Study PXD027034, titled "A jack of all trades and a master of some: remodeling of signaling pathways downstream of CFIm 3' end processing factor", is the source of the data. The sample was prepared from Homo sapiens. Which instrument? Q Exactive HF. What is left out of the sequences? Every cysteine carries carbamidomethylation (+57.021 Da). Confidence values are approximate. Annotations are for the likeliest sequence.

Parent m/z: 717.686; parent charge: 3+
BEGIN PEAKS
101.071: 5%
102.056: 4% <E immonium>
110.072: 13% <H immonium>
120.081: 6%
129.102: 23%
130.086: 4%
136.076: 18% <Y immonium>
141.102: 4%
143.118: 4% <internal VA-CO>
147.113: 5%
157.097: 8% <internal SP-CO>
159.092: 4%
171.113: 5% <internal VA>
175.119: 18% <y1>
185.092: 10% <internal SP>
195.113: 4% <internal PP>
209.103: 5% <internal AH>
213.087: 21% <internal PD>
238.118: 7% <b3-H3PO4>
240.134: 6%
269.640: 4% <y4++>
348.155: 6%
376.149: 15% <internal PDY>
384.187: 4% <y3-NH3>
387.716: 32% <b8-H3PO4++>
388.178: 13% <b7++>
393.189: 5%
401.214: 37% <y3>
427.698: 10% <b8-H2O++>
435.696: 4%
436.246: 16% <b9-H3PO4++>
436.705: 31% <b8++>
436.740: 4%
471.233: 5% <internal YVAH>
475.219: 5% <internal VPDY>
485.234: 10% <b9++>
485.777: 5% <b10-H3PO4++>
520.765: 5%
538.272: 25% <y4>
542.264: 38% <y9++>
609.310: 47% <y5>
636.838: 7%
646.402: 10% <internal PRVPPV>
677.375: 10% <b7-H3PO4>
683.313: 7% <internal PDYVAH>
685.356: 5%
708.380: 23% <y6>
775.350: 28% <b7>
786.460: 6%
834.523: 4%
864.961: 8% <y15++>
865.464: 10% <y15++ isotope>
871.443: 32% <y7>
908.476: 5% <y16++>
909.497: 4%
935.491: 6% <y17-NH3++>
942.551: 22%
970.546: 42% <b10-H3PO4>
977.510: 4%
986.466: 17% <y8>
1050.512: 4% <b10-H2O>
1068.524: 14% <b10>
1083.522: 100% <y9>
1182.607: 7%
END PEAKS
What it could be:
1. S(+79.97)PASPRVPPVPDYVAHPER, 0.85
2. SPAS(+79.97)PRVPPVPDYVAHPER, 0.15
The peaks do not settle the modification site.
Modified residues: phosphorylation on S1 | Chemical formula: C93H144N27O30P | Intensity explained: 84% | Taxon: Homo sapiens | Measured neutral mass: 2150.036 Da | Residues whose order the peaks leave open: S1-A3, P5-V7, P17-E18